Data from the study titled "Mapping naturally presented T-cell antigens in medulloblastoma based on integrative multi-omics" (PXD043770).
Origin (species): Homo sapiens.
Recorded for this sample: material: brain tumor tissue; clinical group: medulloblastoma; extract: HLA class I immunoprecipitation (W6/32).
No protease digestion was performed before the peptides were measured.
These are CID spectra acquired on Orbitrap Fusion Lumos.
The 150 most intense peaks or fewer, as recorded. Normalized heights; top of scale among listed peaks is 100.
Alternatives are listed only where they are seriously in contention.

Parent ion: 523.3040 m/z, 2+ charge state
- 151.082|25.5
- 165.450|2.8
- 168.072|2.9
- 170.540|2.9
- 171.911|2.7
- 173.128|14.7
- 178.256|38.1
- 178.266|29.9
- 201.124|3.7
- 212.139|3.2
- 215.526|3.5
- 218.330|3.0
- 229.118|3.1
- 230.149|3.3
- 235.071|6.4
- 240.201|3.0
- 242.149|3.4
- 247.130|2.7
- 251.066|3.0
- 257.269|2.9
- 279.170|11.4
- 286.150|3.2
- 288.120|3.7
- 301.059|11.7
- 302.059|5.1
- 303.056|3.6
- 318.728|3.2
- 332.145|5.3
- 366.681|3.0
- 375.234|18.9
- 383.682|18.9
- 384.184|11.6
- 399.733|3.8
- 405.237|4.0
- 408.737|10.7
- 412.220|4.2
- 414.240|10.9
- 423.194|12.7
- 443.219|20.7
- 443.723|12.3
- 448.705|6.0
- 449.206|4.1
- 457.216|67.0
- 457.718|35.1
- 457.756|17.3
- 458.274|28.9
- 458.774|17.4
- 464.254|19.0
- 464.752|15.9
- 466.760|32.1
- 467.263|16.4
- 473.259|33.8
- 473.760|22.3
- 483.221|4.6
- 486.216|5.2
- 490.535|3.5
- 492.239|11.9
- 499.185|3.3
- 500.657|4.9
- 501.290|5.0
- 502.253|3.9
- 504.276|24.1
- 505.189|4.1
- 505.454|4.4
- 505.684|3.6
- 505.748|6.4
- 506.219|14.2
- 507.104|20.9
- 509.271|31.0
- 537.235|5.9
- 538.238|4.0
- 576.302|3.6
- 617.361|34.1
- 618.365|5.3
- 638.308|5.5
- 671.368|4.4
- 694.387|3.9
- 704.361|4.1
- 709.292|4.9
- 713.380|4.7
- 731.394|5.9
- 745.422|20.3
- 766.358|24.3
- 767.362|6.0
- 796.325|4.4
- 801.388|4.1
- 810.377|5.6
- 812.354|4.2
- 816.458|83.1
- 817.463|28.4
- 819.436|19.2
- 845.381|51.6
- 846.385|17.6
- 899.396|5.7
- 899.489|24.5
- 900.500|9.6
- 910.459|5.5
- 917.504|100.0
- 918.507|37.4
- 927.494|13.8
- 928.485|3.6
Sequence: KTAQLERSL
Probability correct: 0.99
Runners-up: nothing close
Modified residues: none; Molecular formula: C44H80N14O15; Theoretical neutral mass: 1044.5928 Da; Matched intensity: 32%; Cleavages seen: 8 of 8; From protein: Plectin (PLEC, Q15149); Order not shown by the fragments: none
Ion assignments: 201.124 = y2-H2O | 212.139 = b2-H2O | 230.149 = b2 | 375.234 = y3 | 405.237 = b7-H2O^2 | 412.220 = b4-NH3 | 414.240 = b7^2 | 457.756 = b8^2 | 504.276 = y4 | 617.361 = y5 | 618.365 = y5 M+1 | 671.368 = b6 | 745.422 = y6 | 816.458 = y7 | 817.463 = y7 M+1 | 899.489 = y8-H2O | 900.500 = y8-H2O M+1 | 917.504 = y8 | 918.507 = y8 M+1